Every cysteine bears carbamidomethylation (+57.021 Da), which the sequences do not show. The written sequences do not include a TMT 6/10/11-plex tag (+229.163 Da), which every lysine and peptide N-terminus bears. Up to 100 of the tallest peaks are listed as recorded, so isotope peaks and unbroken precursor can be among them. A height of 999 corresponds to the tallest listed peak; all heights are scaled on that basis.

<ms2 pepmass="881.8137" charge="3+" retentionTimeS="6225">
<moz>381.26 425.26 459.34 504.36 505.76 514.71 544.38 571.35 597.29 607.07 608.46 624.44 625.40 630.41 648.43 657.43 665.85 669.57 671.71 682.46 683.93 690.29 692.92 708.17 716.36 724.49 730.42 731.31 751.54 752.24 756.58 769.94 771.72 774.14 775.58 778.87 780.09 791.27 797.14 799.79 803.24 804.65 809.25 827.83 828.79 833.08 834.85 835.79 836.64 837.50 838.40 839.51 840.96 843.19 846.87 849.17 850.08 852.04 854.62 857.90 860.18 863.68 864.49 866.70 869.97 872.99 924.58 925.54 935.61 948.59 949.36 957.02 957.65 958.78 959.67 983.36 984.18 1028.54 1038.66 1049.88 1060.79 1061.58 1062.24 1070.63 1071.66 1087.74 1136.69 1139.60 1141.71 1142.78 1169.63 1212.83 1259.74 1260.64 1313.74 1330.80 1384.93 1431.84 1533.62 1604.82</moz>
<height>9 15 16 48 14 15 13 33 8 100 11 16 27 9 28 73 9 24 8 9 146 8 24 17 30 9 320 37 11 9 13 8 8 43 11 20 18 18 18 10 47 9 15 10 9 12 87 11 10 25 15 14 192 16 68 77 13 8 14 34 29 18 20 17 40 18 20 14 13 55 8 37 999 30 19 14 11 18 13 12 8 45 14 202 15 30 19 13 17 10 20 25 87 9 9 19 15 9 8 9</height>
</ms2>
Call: ASAPLSQSGLATAN[Deamidated]GKPEPTSIS
Posterior probability: 0.95
Chemical formula: C108[13C]8H193N27[15N]2O40
Explained intensity: 57%
Bond coverage: 7 of 22
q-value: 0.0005
Measured neutral mass: 2642.419 Da
Stretches of unproven order: A1-L5, S6-A11, T12-A13, N14-G15, P17-E18, P19-T20, S21-S23
Assigned peaks: y5 at 504.36, b11++ at 607.07, b12-H2O++ at 648.43, b5 at 669.57, b13-H2O++ at 683.93, b13++ at 692.92, y12++ at 716.36, y7 at 730.42, y7 13C at 731.31, b15++ at 778.87, b16-H2O++ at 948.59, b16++ at 957.65, b18-H2O++ at 1061.58, b18++ or y8-NH3 at 1070.63, y8 at 1087.74, b20++ at 1169.63, b11 at 1212.83, y10 at 1259.74, y10 13C at 1260.64

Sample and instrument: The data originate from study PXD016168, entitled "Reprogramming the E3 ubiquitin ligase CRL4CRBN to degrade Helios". The biological source of the sample is Homo sapiens. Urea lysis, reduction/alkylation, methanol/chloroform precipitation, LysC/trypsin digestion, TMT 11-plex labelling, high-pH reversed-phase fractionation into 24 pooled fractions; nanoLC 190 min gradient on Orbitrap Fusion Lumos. Conditions of this sample: run type: fraction series; strain: Jurkat; material: cells; health: T-cell acute lymphoblastic leukemia cell line; time: 4 hours; tmt channels: vehicle (DMSO) x3, ALV1 1 µM, ALV2 1 µM; fraction: 15. Protease: trypsin. Instrument: Orbitrap Fusion Lumos; fragmentation: CID. Low-resolution MS/MS; allow 0.5 m/z on fragment masses.